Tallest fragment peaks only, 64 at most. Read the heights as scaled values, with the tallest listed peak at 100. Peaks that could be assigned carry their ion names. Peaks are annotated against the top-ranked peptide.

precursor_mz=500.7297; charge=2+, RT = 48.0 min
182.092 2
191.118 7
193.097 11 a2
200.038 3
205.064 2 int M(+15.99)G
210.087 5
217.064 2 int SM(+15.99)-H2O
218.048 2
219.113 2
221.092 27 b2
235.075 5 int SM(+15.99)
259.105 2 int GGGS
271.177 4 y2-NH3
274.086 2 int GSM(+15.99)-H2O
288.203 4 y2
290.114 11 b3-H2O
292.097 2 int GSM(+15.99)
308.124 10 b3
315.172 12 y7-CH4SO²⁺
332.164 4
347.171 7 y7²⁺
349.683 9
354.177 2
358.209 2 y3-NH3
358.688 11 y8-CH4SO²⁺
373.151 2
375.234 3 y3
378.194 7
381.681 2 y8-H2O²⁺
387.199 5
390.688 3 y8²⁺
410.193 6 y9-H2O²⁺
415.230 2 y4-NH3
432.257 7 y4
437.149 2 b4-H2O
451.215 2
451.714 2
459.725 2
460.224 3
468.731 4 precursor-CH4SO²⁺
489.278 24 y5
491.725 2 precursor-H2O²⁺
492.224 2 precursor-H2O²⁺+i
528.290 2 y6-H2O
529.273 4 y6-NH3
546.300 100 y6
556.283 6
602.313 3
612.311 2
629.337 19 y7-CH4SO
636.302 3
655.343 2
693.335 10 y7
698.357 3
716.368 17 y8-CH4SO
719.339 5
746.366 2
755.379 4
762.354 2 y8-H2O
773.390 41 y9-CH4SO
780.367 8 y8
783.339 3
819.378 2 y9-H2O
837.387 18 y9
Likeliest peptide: YGSM(+15.99)GGGSLR
Certainty: 0.99
Modifications: oxidation on M4
Chemical formula: C40H65N13O15S
Specificity: one end was not made by the enzyme
Order taken from the database: L9-R10

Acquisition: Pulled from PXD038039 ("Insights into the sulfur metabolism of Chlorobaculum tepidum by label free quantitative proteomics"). Organism(s): Chlorobaculum tepidum TLS. Sample details: material: whole cell lysate; time: 40 hours post incubation. Proteolysis: trypsin. Fragmentation method: HCD.